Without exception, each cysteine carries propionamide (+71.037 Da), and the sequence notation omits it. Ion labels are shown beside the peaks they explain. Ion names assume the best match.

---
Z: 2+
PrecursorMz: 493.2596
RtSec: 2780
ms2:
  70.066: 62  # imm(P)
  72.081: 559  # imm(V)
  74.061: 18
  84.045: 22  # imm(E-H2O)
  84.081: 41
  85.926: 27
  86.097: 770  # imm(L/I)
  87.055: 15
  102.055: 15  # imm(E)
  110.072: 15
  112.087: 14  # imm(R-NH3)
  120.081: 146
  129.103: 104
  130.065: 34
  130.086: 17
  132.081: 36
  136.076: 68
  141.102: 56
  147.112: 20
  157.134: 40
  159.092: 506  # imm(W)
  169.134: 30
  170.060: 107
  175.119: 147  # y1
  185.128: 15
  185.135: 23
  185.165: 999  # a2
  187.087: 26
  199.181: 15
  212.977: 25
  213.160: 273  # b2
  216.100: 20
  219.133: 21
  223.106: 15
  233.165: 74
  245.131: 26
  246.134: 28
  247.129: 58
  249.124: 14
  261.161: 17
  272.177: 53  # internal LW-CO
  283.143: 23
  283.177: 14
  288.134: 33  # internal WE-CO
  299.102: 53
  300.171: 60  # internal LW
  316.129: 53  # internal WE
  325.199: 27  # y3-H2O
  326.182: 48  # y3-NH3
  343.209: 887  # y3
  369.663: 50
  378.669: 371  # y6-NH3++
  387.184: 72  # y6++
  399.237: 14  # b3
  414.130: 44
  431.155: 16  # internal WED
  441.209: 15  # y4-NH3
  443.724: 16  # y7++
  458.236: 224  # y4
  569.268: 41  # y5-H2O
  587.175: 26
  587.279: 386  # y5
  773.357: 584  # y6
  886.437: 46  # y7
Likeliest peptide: VLWEDPAR (confident)
Mods: none | Calculated monoisotopic mass: 984.5029 Da | Mass error: +1.8 ppm | Intensity explained: 82% | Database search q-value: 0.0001 | Source protein: Dehydrogenase/reductase SDR family member 4 (DHRS4, Q8SPU8) | Position in protein: 223-230 | Stretches of unproven order: P6-A7

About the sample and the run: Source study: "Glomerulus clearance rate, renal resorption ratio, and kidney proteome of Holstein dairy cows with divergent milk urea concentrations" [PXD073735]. Origin (species): Bos taurus. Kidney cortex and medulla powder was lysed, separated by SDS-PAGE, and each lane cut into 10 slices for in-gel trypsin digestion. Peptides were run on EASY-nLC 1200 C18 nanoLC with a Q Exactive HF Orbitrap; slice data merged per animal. Sample conditions: strain: German Holstein; material: kidney cortex and medulla; medium: total mixed ration, 15% crude protein. The protease used was trypsin. These spectra were measured on Q Exactive HF.